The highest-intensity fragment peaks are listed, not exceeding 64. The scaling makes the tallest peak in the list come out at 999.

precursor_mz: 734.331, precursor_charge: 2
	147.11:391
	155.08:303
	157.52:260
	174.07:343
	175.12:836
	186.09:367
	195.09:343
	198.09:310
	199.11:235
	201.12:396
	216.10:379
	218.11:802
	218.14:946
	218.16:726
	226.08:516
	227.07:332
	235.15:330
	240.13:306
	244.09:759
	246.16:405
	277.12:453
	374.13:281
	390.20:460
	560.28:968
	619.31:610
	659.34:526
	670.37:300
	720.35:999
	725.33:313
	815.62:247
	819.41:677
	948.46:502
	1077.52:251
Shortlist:
  QDFEEVTTQNEK 0.99
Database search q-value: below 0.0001
Protein's organism: Homo sapiens
Precursor neutral mass: 1466.647 Da
Residues the ladder does not order: Q1-D2, T8-Q9, N10-E11
Peak assignments: {"147.11": "y1", "201.12": "internal VT", "216.10": "a2", "226.08": "b2-H2O", "227.07": "b2-NH3", "244.09": "b2", "277.12": "internal FE", "374.13": "b3-NH3", "390.20": "y3", "619.31": "y5", "720.35": "y6", "725.33": "prec-H2O 2+", "819.41": "y7", "948.46": "y8", "1077.52": "y9"}

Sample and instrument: The analysed material came from Homo sapiens. The study tests a T2A self-cleaving peptide and a non-cleavable mutant as matched controls for TurboID proximity labeling, so that the protein of interest is present in both experimental and control setups. It is applied to find interactors of the glucocorticoid receptor and the SARS-CoV-2 nucleocapsid and NSP7 proteins in doxycycline-inducible human cells. Proteolysis: trypsin. Instrument: Q Exactive HF. Peaks come from MaxQuant's processed lists, in which most multiply charged fragments are given as 1+.